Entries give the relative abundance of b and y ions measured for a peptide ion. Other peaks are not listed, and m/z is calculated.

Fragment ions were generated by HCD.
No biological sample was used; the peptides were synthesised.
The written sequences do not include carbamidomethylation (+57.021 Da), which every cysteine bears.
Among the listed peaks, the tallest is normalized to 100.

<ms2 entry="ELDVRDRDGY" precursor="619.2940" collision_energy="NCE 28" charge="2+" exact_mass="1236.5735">
<mzs>182.081 239.103 243.134 358.161 391.183 440.717 442.733 498.231 500.246 510.231 528.757 554.773 613.330 625.258 728.357</mzs>
<intensities>2 2 2 2 1 100 3 6 29 10 6 16 2 5 8</intensities>
<ion>"y1" "y2" "b2" "b3" "y6²⁺" "y7²⁺" "b7²⁺" "y8²⁺" "b8²⁺" "y4" "b9²⁺" "y9²⁺" "b5" "y5" "b6"</ion>
</ms2>

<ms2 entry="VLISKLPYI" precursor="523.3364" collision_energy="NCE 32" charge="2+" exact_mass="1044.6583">
<mzs>132.102 213.160 295.165 326.244 392.218 413.276 417.260 505.302 541.371 633.397 654.455 720.429 751.508 833.513 914.571 946.597</mzs>
<intensities>18 72 13 3 100 2 2 23 3 8 8 36 4 32 3 4</intensities>
<ion>"y1" "b2" "y2" "b3" "y3" "b4" "y7²⁺" "y4" "b5" "y5" "b6" "y6" "b7" "y7" "b8" "y8"</ion>
</ms2>

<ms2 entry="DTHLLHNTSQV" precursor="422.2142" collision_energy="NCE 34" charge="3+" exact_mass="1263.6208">
<mzs>118.086 217.082 354.141 359.188 416.209 466.733 467.225 510.249 580.309 717.368 831.411 932.458</mzs>
<intensities>100 15 59 56 93 58 68 22 29 19 5 2</intensities>
<ion>"y1" "b2" "b3" "b6²⁺" "b7²⁺" "b8²⁺" "b4" "b9²⁺" "b5" "b6" "b7" "b8"</ion>
</ms2>

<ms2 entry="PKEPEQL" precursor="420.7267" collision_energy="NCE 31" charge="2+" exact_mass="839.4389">
<mzs>132.102 226.155 226.629 260.160 291.150 355.198 389.203 486.256 581.293 709.352 743.393</mzs>
<intensities>84 68 21 19 39 100 12 15 44 31 22</intensities>
<ion>"y1" "b2" "b4²⁺" "y2" "b5²⁺" "b3" "y3" "y4" "b5" "b6" "y6"</ion>
</ms2>

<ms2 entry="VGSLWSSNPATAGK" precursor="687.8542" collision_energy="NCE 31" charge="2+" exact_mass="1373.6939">
<mzs>147.113 157.097 204.134 244.129 275.171 357.213 376.219 509.751 543.293 544.309 566.293 630.325 658.352 745.384 832.416 1018.495 1131.579 1275.633</mzs>
<intensities>34 13 23 46 19 9 16 10 10 44 4 4 16 48 100 89 6 5</intensities>
<ion>"y1" "b2" "y2" "b3" "y3" "b4" "y4" "y10²⁺" "b5" "y6" "y11²⁺" "b6" "y7" "y8" "y9" "y10" "y11" "y13"</ion>
</ms2>

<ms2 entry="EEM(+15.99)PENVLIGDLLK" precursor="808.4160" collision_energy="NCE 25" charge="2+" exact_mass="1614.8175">
<mzs>147.113 259.092 260.197 373.281 406.128 545.329 605.856 658.413 679.373 771.497 845.335 870.566 958.419 984.609 1071.503 1113.651 1210.704 1357.740</mzs>
<intensities>10 6 7 7 24 38 32 19 37 35 3 9 3 14 4 3 100 2</intensities>
<ion>"y1" "b2" "y2" "y3" "b3" "y5" "y11²⁺" "y6" "y12²⁺" "y7" "b7" "y8" "b8" "y9" "b9" "y10" "y11" "y12"</ion>
</ms2>

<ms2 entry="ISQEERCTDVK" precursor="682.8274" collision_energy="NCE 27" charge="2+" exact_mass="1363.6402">
<mzs>147.113 246.181 560.240 582.769 626.285 1119.474 1218.542</mzs>
<intensities>23 100 15 8 23 100 23</intensities>
<ion>"y1" "y2" "b9²⁺" "y9²⁺" "y10²⁺" "b9" "b10"</ion>
</ms2>

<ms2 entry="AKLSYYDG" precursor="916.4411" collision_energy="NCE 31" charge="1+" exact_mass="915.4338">
<mzs>200.139 313.223 354.130 400.255 517.193 563.319 604.225 717.309 726.382 841.409 845.404</mzs>
<intensities>100 76 71 65 16 86 10 20 61 61 15</intensities>
<ion>"b2" "b3" "y3" "b4" "y4" "b5" "y5" "y6" "b6" "b7" "y7"</ion>
</ms2>

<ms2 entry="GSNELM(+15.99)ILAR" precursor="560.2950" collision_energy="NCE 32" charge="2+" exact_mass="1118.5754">
<mzs>145.061 175.119 246.156 259.104 310.183 359.240 366.725 388.146 472.324 488.268 501.230 619.360 648.266 732.444 761.350 861.486 975.529</mzs>
<intensities>10 25 53 9 3 51 6 16 67 2 5 100 3 81 2 29 10</intensities>
<ion>"b2" "y1" "y2" "b3" "y5²⁺" "y3" "y6²⁺" "b4" "y4" "y8²⁺" "b5" "y5" "b6" "y6" "b7" "y7" "y8"</ion>
</ms2>

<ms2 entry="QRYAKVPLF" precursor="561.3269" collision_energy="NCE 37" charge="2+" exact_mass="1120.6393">
<mzs>166.086 279.170 285.167 324.185 373.719 376.223 422.245 448.230 475.292 478.787 519.267 647.362 746.431</mzs>
<intensities>17 26 11 2 17 37 19 4 2 7 11 100 76</intensities>
<ion>"y1" "y2" "b2" "b5²⁺" "b6²⁺" "y3" "b7²⁺" "b3" "y4" "b8²⁺" "b4" "b5" "b6"</ion>
</ms2>

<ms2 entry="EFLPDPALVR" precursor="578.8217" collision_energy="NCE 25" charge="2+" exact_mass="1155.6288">
<mzs>175.119 274.187 277.118 278.184 384.224 387.271 390.202 440.766 555.361 670.388 767.441 880.525</mzs>
<intensities>2 2 86 6 89 1 15 28 50 6 100 8</intensities>
<ion>"y1" "y2" "b2" "y5²⁺" "y7²⁺" "y3" "b3" "y8²⁺" "y5" "y6" "y7" "y8"</ion>
</ms2>

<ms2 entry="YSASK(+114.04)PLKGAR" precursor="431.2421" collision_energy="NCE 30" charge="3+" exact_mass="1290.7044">
<mzs>175.119 216.140 246.156 251.103 303.178 321.208 431.272 442.277 485.793 521.312 544.357 564.828 641.409 883.547 970.579</mzs>
<intensities>5 1 1 10 15 7 11 17 35 49 5 81 100 4 4</intensities>
<ion>"y1" "y4²⁺" "y2" "b2" "y3" "y6²⁺" "y4" "y7²⁺" "y8²⁺" "y9²⁺" "y5" "y10²⁺" "y6" "y7" "y8"</ion>
</ms2>

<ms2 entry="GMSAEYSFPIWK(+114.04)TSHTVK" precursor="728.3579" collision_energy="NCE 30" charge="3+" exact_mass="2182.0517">
<mzs>147.113 189.069 246.181 276.101 347.229 484.288 550.796 571.320 655.864 672.367 729.399 772.915 854.446 914.505 918.968 954.486 998.002 1100.585 1213.669 1310.722 1457.790</mzs>
<intensities>21 28 5 19 8 7 15 11 100 32 63 34 36 23 23 27 25 33 11 51 7</intensities>
<ion>"y1" "b2" "y2" "b3" "y3" "y4" "y8²⁺" "y5" "y10²⁺" "y6" "y11²⁺" "y12²⁺" "y13²⁺" "y7" "y14²⁺" "y15²⁺" "y16²⁺" "y8" "y9" "y10" "y11"</ion>
</ms2>

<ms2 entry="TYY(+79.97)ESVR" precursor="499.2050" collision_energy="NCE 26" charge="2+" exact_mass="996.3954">
<mzs>175.119 265.118 274.187 361.219 448.681 490.262 508.148 733.292 896.355</mzs>
<intensities>5 16 2 7 33 12 5 100 13</intensities>
<ion>"y1" "b2" "y2" "y3" "y6²⁺" "y4" "b3" "y5" "y6"</ion>
</ms2>